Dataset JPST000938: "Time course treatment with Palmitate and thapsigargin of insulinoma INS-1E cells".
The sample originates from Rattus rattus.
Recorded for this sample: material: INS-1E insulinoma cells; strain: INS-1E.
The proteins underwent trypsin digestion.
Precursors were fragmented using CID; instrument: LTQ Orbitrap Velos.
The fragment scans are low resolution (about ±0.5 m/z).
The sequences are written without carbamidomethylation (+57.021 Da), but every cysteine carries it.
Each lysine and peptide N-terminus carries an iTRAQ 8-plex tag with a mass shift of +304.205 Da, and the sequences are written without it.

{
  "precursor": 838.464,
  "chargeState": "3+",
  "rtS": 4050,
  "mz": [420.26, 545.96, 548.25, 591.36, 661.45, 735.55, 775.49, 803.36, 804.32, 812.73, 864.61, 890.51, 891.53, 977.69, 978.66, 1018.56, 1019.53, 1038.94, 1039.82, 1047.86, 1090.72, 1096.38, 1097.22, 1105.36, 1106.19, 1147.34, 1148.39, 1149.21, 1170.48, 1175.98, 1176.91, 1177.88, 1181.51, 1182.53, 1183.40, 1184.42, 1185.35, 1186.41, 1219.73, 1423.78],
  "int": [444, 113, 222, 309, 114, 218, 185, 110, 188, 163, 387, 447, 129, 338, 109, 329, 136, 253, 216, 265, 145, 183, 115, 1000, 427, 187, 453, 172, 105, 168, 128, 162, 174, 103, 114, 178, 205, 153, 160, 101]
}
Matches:
  DQLNDQYLELLEKQR, high, 99%
PTMs: only the fixed ones
Calculated monoisotopic mass: 2512.3747 Da
Matched intensity: 52%
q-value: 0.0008
From protein: Coiled-coil domain-containing protein 93 (Ccdc93, Q5BJT7)
Position in protein: 587-601
Precursor neutral mass: 2512.370 Da
Annotation: 420.26 = b1 | 545.96 = y6++ | 548.25 = b2 | 591.36 = b7++ | 661.45 = b3 | 735.55 = y3 | 775.49 = b4 | 812.73 = y10++ | 864.61 = y4 | 890.51 = b5 | 891.53 = b5 M+1 | 977.69 = y5 | 978.66 = y5 M+1 | 1018.56 = b6 | 1019.53 = b6 M+1 | 1047.86 = y14++ | 1090.72 = y6 | 1170.48 = b14++ | 1181.51 = b7 | 1182.53 = b7 M+1 | 1219.73 = y7 | 1423.78 = b9